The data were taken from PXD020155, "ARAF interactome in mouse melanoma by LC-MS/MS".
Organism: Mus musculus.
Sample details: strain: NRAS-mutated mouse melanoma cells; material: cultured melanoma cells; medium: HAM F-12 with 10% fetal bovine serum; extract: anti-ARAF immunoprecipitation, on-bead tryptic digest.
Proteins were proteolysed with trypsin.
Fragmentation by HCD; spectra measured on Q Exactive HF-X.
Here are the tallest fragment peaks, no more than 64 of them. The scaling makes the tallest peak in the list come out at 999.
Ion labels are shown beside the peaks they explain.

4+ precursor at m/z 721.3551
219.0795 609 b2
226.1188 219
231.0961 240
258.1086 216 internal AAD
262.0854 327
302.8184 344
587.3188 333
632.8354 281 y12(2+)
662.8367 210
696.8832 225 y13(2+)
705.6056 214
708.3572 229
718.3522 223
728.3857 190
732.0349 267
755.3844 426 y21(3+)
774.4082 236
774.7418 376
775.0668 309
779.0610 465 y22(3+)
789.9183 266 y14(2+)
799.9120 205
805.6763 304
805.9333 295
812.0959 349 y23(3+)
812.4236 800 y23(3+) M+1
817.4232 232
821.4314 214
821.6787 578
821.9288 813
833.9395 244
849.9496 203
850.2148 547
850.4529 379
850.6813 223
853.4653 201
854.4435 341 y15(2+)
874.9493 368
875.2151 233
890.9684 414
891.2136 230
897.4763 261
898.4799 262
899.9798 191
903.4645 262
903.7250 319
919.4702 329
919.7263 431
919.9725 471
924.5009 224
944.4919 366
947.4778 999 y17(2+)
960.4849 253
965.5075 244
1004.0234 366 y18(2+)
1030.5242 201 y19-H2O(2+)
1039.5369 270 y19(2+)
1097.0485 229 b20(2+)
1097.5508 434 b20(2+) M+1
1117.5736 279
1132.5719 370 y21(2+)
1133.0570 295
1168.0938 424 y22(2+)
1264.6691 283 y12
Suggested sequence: M(ox)ATEVAADALGEEWKGYVVRISGGNDK
How sure: probable
Mods: oxidation on M1
Formula: C124H196N34O43S
Calculated monoisotopic mass: 2881.3916 Da
Mass error: -0.1 ppm
Cleavages seen: 12 of 26
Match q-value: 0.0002
Protein match: Small ribosomal subunit protein eS6 (Rps6, P62754)
Taxon: Mus musculus
Neutral mass: 2881.391 Da
Stretches of unproven order: M1-A2, T3-E4, A7-D8, G11-E12, G16-R20, I21-K27